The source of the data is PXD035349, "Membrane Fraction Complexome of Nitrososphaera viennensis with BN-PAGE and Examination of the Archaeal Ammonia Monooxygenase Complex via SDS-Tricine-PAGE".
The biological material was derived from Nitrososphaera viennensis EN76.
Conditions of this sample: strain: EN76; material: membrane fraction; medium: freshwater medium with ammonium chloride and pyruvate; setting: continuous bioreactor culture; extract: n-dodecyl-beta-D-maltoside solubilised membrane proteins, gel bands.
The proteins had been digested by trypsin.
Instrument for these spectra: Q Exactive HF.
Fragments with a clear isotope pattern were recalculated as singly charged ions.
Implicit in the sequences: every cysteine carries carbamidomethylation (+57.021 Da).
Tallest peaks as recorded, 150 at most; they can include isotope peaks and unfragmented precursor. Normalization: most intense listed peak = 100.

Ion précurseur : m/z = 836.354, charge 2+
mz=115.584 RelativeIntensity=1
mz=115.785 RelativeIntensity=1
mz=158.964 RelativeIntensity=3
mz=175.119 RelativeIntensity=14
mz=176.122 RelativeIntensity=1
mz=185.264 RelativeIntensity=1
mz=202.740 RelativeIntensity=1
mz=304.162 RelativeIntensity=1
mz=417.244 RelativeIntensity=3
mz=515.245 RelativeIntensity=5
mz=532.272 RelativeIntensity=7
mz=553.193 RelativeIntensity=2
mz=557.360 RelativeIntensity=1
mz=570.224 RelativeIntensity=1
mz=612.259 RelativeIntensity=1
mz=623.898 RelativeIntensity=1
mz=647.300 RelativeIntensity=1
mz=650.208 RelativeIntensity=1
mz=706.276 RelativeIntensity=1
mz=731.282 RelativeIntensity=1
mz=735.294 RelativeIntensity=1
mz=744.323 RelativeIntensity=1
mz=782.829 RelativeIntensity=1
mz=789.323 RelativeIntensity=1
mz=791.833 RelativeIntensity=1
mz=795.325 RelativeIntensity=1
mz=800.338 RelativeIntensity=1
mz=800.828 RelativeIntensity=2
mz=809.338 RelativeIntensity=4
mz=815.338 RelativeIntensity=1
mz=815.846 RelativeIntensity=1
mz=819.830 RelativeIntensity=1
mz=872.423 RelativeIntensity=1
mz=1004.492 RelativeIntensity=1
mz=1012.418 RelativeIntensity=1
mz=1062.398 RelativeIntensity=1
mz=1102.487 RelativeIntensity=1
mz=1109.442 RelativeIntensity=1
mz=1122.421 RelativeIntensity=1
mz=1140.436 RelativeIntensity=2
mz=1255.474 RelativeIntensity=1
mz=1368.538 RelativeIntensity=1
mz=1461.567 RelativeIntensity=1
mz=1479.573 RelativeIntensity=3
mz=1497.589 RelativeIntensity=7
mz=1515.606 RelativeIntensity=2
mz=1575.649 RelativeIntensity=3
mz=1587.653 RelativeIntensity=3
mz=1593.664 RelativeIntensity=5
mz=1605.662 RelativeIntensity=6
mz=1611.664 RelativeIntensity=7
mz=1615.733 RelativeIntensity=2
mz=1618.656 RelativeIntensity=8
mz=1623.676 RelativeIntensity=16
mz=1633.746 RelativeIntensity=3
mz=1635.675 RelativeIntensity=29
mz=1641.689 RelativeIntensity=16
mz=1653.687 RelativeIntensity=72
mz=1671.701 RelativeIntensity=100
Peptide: KGGSGGGGGESRDDIER with a calcium ion in place of two protons (+37.947 Da); the site is not settled
Confidence in the match: 40%
Alternatives: another sequence or form, 60%
Neutral mass: 1670.693 Da
Peak annotations:
ion	m/z
y1	175.12
y2	304.16
y3	417.24
y4	532.27
b10	744.32
b13	1140.44
b15	1368.54
b16	1497.59
y4-NH3	515.25
y14-H2O++	706.28
b13-H2O	1122.42
b16-H2O	1479.57
parent	1671.70
y1 isotope	176.12